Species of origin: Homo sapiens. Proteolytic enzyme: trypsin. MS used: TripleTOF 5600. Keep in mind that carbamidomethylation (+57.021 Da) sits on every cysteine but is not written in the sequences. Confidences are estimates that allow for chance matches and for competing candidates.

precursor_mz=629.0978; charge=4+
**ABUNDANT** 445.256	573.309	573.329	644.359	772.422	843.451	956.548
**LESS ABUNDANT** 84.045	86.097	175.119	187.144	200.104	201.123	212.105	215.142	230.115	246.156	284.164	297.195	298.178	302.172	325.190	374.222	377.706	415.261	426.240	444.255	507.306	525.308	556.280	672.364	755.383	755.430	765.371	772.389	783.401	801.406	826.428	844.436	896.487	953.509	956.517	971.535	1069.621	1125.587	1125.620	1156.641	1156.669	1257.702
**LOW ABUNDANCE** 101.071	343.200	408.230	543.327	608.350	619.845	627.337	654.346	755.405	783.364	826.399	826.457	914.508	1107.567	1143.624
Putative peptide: AGTLTVEELGATLTSLLAQAQAQAR
Certainty: 99%
Modifications: none | Molecular formula: C107H185N31O38 | Matched intensity: 79% | Backbone bonds with an ion: 18 of 24 | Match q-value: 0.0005 | Protein: Epiplakin (EPPK1, P58107) | Species: Homo sapiens | Precursor neutral mass: 2512.362 Da
Identified fragments:
84.05: imm. E-H2O
86.10: imm. L/I
101.07: a_2+
175.12: y_1+
187.14: int. TL-CO
200.10: int. AQ
201.12: int. TV
212.11: b_3-H2O+
215.14: int. TL
230.12: b_3+
246.16: y_2+
284.16: int. LTS-H2O
302.17: int. LTS
325.19: b_4-H2O+
343.20: b_4+
374.22: y_3+
415.26: int. TLTV
426.24: b_5-H2O+
444.26: b_5+
445.26: y_4+
525.31: b_6-H2O+
543.33: b_6+
556.28: y_5-NH3+
573.31: y_5+
644.36: y_6+
654.35: b_7-H2O+
672.36: b_7+
755.38: y_7-NH3+
772.42: y_7+
783.40: b_8-H2O+
801.41: b_8+
826.43: y_8-NH3+
843.45: y_8+
896.49: b_9-H2O+
953.51: b_10-H2O+
956.55: y_9+
1069.62: y_10+
1125.59: b_12-H2O+
1156.64: y_11+
1257.70: y_12+